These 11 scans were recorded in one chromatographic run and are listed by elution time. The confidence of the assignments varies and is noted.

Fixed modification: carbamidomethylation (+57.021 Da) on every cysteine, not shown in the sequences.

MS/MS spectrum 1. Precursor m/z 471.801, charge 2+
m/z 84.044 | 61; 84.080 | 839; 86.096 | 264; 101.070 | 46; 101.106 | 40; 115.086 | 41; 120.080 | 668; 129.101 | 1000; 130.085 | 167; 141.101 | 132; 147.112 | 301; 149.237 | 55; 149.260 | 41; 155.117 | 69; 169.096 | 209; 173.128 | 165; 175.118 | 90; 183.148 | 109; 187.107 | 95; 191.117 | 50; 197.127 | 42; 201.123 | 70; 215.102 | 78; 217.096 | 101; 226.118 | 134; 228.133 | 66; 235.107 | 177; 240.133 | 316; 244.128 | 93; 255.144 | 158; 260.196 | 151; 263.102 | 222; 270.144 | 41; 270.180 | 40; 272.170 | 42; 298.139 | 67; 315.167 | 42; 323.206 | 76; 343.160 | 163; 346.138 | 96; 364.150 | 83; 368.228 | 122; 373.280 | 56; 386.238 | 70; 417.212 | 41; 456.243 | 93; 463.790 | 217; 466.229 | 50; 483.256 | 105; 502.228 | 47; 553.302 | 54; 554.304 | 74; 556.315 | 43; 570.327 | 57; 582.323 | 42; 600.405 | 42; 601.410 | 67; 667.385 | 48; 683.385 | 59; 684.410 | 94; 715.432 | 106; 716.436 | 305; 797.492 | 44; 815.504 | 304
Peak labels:
ion	m/z
y1 +K	147.112
y2 +L	260.196
y3 +L	373.280
y5 +VQ	600.405
y6 +D	715.432
b5	570.327
y1-H2O	129.101
y1-NH3	130.085
b5-NH3	553.302
a1	101.106
immonium Q-NH3	84.044
immonium K-NH3	84.080
immonium L/I	86.096
immonium Q	101.070
Peptide matches:
* KVDVQLLK, 80%

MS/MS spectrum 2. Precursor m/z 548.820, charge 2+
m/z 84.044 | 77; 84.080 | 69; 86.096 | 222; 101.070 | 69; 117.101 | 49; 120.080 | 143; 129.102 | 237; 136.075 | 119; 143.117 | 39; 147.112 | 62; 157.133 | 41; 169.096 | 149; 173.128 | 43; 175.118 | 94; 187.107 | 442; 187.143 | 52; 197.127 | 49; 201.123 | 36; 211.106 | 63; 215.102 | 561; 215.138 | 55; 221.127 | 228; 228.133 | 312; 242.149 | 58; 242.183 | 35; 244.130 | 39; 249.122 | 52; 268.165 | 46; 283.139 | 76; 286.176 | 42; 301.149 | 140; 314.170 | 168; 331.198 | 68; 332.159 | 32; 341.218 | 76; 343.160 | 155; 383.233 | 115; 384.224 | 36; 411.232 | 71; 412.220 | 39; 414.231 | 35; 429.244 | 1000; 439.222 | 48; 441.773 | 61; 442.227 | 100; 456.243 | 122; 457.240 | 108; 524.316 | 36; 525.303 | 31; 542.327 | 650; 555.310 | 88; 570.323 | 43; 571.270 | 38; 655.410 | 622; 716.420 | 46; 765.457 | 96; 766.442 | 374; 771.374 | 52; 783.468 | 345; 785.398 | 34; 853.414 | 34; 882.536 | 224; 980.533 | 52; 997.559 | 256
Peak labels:
ion	m/z
y1 +K	147.112
y3 +D(-18.01)G	301.149
y4 +K	429.244
y5 +L	542.327
y6 +L	655.410
y7 +Q	783.468
y8 +V	882.536
y8^2	441.773
y9 +D	997.559
b2 +VD	215.102
b3 +V	314.170
b4 +Q	442.227
b5 +L	555.310
y1-H2O	129.102
y3-H2O	283.139
y4-H2O	411.232
y4-NH3	412.220
y5-H2O	524.316
y5-NH3	525.303
y7-H2O	765.457
y7-NH3	766.442
y7-H2O^2	383.233
y9-NH3	980.533
a2	187.107
a3	286.176
a4	414.231
internal-VQ	228.133
internal-QL	242.149
internal-LK	242.183
internal-VQL	341.218
internal-DVQ	343.160
internal-DVQL	456.243
immonium Q-NH3	84.044
immonium K-NH3	84.080
immonium L/I	86.096
immonium Q	101.070
Peptide matches:
* VDVQLLKD(-18.01)GK, 85%

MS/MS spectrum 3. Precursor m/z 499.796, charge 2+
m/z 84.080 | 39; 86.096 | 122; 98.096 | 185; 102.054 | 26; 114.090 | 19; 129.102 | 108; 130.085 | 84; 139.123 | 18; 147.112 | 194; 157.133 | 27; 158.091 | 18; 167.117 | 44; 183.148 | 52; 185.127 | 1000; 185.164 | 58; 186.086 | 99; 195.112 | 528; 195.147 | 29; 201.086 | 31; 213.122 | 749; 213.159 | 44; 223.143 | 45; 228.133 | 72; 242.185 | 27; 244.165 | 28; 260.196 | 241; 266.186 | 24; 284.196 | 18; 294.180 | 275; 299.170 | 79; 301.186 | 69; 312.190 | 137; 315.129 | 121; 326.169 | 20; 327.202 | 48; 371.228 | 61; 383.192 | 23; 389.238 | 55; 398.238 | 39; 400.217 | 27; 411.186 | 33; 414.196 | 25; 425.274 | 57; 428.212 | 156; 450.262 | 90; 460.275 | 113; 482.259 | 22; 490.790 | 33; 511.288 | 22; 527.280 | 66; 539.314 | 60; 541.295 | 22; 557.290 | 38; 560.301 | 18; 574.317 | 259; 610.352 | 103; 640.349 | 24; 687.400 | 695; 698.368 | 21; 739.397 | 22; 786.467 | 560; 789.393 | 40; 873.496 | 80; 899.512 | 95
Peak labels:
ion	m/z
y1 +K	147.112
y2 +I	260.196
y3 +E	389.238
y4 +A	460.275
y5 +N	574.317
y6 +L	687.400
y7 +V	786.467
y8 +S	873.496
b2 +(+26.02)-VS	213.122
b3 +V	312.190
b4 +L	425.274
b5 +N	539.314
b6 +A	610.352
b7 +E	739.397
y1-H2O	129.102
y1-NH3	130.085
y2-H2O	242.185
y3-H2O	371.228
y5-NH3	557.290
b2-H2O	195.112
b3-H2O	294.180
a1	98.096
a2	185.127
a3	284.196
precursor-H2O^2	490.790
internal-NA-CO	158.091
internal-VL-CO	185.164
internal-NA	186.086
internal-AE	201.086
internal-VL	213.159
internal-LN	228.133
internal-LNA	299.170
internal-NAE	315.129
internal-VLN	327.202
internal-VLNA	398.238
internal-LNAE	428.212
immonium K-NH3	84.080
immonium L/I	86.096
immonium E	102.054
Peptide matches:
* (+26.02)-VSVLNAEIK, 85%

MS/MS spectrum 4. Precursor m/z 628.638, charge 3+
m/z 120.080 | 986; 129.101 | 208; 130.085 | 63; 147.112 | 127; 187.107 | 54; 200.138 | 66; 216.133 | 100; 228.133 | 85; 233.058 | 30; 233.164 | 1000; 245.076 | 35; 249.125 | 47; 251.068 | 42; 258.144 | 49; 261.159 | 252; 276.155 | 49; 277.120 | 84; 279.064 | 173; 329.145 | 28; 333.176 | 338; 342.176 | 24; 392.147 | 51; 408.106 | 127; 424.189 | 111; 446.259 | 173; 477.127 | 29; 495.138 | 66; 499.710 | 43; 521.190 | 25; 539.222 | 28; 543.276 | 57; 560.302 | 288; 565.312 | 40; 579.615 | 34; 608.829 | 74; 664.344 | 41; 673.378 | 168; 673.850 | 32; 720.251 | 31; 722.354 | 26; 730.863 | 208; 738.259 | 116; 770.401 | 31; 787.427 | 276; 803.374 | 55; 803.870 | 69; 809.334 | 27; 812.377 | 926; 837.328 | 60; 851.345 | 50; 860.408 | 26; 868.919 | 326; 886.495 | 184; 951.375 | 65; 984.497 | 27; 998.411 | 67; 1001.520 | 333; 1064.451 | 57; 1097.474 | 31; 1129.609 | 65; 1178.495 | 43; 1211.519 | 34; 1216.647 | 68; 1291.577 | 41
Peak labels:
ion	m/z
y1 +K	147.112
y2 +E	276.155
y3 +G	333.176
y4 +I	446.259
y5 +N	560.302
y7 +NI	787.427
y8 +V	886.495
y9 +D	1001.520
y10 +K	1129.609
y10^2	565.312
y11 +S	1216.647
y11^2	608.829
y13^2 +DE	730.863
y14^2 +M(+31.99)	812.377
y15^2 +L	868.919
y15^3	579.615
b2 +FL	261.159
b3 +M(+31.99)	424.189
b8	998.411
b8^2	499.710
b9 +V	1097.474
b10 +N	1211.519
y1-H2O	129.101
y1-NH3	130.085
y2-H2O	258.144
y5-NH3	543.276
y7-NH3	770.401
y9-NH3	984.497
y12-H2O^2	664.344
y13-NH3^2	722.354
y14-H2O^2	803.374
y14-NH3^2	803.870
a2	233.164
internal-NI-CO	200.138
internal-SK	216.133
internal-NI	228.133
internal-DE	245.076
internal-LM(+31.99)-CO	249.125
internal-M(+31.99)D-CO	251.068
internal-LM(+31.99)	277.120
internal-M(+31.99)D	279.064
internal-DVN	329.145
internal-NIN	342.176
internal-LM(+31.99)D	392.147
internal-M(+31.99)DE	408.106
internal-M(+31.99)DES	495.138
internal-LM(+31.99)DE	521.190
immonium F	120.080
Peptide matches:
* FLM(+31.99)DESKDVNINIGEK, 90%

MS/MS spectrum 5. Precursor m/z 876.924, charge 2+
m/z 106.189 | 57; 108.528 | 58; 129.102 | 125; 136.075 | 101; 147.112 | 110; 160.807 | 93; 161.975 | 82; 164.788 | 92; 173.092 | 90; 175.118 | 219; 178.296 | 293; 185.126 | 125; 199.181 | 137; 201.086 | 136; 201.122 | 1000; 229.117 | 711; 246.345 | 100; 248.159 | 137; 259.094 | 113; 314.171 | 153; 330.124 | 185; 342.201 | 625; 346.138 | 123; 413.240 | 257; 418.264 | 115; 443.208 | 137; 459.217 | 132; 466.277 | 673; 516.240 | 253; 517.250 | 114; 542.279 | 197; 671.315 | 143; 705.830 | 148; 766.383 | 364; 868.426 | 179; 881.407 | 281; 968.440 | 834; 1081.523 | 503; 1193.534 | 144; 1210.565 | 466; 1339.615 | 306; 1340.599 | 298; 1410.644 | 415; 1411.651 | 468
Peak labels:
ion	m/z
y1 +K	147.112
y3 +YR	466.277
y6 +NAD	766.383
y7 +D	881.407
y8 +S	968.440
y9 +I	1081.523
y10 +E	1210.565
y11 +E	1339.615
y12 +A	1410.644
y12^2	705.830
b2 +DI	229.117
b3 +I	342.201
b4 +A	413.240
b5 +E	542.279
y1-H2O	129.102
y10-NH3	1193.534
a2	201.122
internal-AE-CO	173.092
internal-IA	185.126
internal-AE	201.086
internal-IAE	314.171
internal-IAEE	443.208
immonium Y	136.075
y12 isotope	1411.651
Peptide matches:
* DIIAEEISDNADYRK as its M+1 isotope, 99%

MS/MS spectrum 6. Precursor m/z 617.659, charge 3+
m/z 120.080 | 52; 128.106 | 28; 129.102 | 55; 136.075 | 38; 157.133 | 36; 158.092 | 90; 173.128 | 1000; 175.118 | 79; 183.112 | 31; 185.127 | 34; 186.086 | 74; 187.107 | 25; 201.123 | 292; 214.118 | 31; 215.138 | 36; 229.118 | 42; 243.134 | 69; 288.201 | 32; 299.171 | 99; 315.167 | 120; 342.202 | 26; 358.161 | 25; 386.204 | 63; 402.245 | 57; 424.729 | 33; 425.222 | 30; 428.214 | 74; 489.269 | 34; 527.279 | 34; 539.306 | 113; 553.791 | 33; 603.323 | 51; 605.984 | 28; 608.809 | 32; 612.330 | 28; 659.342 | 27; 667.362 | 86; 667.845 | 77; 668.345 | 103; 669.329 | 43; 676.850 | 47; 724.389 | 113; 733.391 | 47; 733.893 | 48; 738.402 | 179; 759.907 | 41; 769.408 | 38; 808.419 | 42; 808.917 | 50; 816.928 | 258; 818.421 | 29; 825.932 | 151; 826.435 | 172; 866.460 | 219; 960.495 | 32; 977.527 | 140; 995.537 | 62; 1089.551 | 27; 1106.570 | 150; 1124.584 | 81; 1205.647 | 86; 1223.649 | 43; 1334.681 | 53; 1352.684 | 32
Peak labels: nothing assigned
Peptide matches: no peptide assigned

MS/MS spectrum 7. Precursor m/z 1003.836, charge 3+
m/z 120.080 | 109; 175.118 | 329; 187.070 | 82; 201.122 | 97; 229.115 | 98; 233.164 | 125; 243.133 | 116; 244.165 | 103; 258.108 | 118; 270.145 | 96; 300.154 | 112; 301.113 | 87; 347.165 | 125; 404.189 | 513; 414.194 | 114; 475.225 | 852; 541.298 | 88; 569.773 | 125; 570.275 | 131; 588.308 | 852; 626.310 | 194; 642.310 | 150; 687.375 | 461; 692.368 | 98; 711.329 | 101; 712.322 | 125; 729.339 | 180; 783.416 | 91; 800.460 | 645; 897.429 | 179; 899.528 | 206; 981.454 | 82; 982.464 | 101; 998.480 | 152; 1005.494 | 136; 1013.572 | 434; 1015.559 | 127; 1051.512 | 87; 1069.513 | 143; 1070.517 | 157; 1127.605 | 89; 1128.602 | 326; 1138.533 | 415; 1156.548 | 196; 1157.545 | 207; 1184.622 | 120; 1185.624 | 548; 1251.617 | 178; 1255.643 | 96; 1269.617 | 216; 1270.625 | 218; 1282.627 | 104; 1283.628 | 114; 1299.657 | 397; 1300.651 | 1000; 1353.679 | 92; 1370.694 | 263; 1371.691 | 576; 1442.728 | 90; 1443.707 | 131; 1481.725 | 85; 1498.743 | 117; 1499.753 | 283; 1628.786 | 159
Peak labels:
ion	m/z
y1 +R	175.118
y3 +GD	347.165
y4 +G	404.189
y5 +A	475.225
y6 +I	588.308
y7 +V	687.375
y8 +L	800.460
y9 +V	899.528
y10 +N	1013.572
y11 +N(+0.98)	1128.602
y12 +G	1185.624
y13 +N	1299.657
y14 +A	1370.694
y16 +GA	1498.743
y25^2	1184.622
b2 +ID	229.115
b6	642.310
b7 +S	729.339
b9 +PA	897.429
b10 +T	998.480
b11 +A	1069.513
b12 +S	1156.548
b13 +L	1269.617
y13-NH3	1282.627
y14-NH3	1353.679
y16-NH3	1481.725
b7-H2O	711.329
b7-NH3	712.322
b10-NH3	981.454
b11-H2O	1051.512
b12-H2O	1138.533
b13-H2O	1251.617
a2	201.122
internal-EG	187.070
internal-IE	243.133
internal-EGA	258.108
internal-PAT	270.145
internal-IEG	300.154
internal-GNE	301.113
internal-IGNE	414.194
internal-PATASL	541.298
b10-NH3 isotope	982.464
b11 isotope	1070.517
b12 isotope	1157.545
b13 isotope	1270.625
y13-NH3 isotope	1283.628
Peptide matches:
* IDIGNESPATASLIEGAANGN(+0.98)NVLVIAGGDR, 90%
* IDIGNESPATASLIEGAAN(+0.98)GNNVLVIAGGDR, 5%
The peaks do not settle the modification site.

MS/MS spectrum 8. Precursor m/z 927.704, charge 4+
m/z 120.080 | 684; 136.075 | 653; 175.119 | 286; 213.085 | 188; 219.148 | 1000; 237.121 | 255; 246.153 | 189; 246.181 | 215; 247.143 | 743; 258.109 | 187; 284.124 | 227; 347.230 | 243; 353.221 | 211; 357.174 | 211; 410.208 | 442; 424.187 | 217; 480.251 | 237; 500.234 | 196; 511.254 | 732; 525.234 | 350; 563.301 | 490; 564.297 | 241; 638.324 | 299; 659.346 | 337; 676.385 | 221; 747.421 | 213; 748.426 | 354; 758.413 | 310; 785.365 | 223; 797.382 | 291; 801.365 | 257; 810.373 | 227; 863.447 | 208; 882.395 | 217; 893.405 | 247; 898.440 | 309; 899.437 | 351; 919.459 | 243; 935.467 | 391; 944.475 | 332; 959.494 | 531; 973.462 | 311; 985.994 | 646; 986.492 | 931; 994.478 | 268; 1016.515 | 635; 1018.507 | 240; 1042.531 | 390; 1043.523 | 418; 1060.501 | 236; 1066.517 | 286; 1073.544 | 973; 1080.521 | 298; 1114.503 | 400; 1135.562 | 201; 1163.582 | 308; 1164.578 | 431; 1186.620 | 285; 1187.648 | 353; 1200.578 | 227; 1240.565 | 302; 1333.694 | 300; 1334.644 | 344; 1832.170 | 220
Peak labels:
ion	m/z
y2 +VK	246.181
y3 +T	347.230
y5 +SE	563.301
y6 +I	676.385
y7 +A	747.421
y9 +PD	959.494
y9^2	480.251
y10 +G	1016.515
y11 +G	1073.544
y12 +I	1186.620
y28^3	899.437
b2 +FV	247.143
b3 +Y	410.208
b4 +T	511.254
b7 +PSD	810.373
a2	219.148
internal-PDA	284.124
internal-PSDSL	500.234
immonium F	120.080
immonium Y	136.075
y7 isotope	748.426
Peptide matches:
* FVYTPSDSLSEAAENAIAGAGHAIM(+15.99)IGGPDAISETVK as its M+2 isotope, 80%
* FVYTPSDSLSEAAENAIAGAGH(+15.99)AIMIGGPDAISETVK as its M+2 isotope, 5%
The peaks do not settle the modification site.

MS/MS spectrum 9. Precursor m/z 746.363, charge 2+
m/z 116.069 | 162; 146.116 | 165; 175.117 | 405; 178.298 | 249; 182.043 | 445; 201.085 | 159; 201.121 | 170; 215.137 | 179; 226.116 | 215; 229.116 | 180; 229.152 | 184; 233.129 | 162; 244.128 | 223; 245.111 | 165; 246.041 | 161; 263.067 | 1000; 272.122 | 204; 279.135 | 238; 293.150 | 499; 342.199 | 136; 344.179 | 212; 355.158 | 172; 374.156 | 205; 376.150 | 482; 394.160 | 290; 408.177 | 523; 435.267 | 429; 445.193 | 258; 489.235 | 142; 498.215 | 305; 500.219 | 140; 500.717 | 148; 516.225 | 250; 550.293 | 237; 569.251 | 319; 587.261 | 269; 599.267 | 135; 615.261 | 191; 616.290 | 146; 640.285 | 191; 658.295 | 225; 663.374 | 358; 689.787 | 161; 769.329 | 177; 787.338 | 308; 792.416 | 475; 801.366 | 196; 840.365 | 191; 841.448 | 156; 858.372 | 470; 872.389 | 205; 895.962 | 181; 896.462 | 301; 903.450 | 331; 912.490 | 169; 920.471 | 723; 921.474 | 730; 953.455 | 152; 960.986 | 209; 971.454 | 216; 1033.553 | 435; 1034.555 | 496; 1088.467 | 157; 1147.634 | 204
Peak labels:
ion	m/z
y2 +M(+15.99)L	279.135
y3 +E	408.177
b3 +AAT	244.128
b5 +EE(+14.02)	516.225
b6 +A	587.261
b7 +A	658.295
b8 +E	787.338
b9 +A	858.372
b10 +L	971.454
y2-CH4SO	215.137
y3-CH4SO	344.179
y9-CH4SO	912.490
b3-H2O	226.116
b4-H2O	355.158
b5-H2O	498.215
b6-H2O	569.251
b7-H2O	640.285
b8-H2O	769.329
b9-H2O	840.365
b10-H2O	953.455
internal-AAE	272.122
Peptide matches:
* AATEE(+14.02)AAEALIEM(+15.99)L, 85%

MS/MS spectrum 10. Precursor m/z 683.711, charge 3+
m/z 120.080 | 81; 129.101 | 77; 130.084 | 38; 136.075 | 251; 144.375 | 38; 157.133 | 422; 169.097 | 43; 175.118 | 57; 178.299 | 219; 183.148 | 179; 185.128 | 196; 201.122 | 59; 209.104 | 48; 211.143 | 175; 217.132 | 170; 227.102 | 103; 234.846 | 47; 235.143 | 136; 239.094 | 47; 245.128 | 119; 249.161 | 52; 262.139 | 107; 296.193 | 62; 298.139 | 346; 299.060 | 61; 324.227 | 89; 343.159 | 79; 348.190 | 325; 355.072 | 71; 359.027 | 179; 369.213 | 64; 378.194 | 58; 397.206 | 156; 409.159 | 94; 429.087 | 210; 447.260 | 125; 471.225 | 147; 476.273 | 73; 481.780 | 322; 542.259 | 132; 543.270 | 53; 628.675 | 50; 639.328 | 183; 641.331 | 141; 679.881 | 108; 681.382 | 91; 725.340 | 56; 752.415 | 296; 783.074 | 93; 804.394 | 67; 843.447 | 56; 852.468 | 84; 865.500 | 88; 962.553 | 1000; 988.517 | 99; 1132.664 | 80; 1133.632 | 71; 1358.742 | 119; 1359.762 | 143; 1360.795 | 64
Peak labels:
ion	m/z
y2 +DK	262.139
y4 +TI	476.273
y5 +Y	639.328
y6 +L	752.415
y7 +L	865.500
y8 +P	962.553
y8^2	481.780
y10 +AV	1132.664
y12 +PQ(+0.98)	1358.742
y12^2	679.881
b2 +AI	185.128
b3 +Y	348.190
b4 +V	447.260
b9	988.517
y1-H2O	129.101
y1-NH3	130.084
a2	157.133
internal-PL-CO	183.148
internal-PL	211.143
internal-PF-CO	217.132
internal-PQ(+0.98)	227.102
internal-PF	245.128
internal-PQ(+0.98)A	298.139
internal-PLL	324.227
internal-PQ(+0.98)AV	397.206
internal-PFPQ(+0.98)	471.225
internal-PFPQ(+0.98)A	542.259
internal-PFPQ(+0.98)AV	641.331
immonium F	120.080
immonium Y	136.075
Peptide matches:
* AIYVPFPQ(+0.98)AVPLLYTIDK, 90%

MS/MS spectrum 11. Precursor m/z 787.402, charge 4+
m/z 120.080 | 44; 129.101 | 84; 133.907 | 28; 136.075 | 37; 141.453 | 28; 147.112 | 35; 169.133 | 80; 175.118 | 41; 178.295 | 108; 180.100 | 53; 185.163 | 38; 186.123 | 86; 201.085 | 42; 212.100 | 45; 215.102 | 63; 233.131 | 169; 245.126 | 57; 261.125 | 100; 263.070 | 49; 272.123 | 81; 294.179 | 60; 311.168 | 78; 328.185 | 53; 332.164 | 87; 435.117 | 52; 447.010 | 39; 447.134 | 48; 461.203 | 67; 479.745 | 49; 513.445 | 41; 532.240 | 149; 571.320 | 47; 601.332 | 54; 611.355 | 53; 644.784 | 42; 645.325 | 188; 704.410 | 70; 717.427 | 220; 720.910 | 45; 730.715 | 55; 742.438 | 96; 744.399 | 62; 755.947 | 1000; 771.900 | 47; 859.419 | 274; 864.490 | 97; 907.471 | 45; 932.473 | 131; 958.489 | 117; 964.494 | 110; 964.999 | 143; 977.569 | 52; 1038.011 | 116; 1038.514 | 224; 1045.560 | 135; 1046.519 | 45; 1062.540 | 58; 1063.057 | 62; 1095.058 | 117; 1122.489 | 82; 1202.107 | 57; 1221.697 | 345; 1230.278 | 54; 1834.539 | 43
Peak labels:
ion	m/z
y1 +K	147.112
y2 +F	294.179
y6	717.427
y7 +F	864.490
y8 +L	977.569
y10 +PF	1221.697
y10^2	611.355
y17^2	964.494
y18^2 +M(+15.99)	1038.011
b2 +MI	245.126
b5 +AES	532.240
b6 +L	645.325
b7 +V	744.399
b8 +D	859.419
b9 +V	958.489
y1-H2O	129.101
internal-PNV	311.168
internal-LVD	328.185
internal-M(+15.99)DGD	435.117
internal-PNVIF	571.320
immonium F	120.080
immonium Y	136.075
y17^2 isotope	964.999
y18^2 isotope	1038.514
Peptide matches:
* MIAESLVDVLM(+15.99)DGDAYGKPFLFPNVIFK as its M+1 isotope, 90%

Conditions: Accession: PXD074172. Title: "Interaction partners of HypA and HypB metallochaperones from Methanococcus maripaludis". Sample source (organism): Methanococcus maripaludis. Sample details: material: Strep-Tactin affinity-purified protein complexes. Digestion: trypsin. MS used: Orbitrap Fusion Lumos.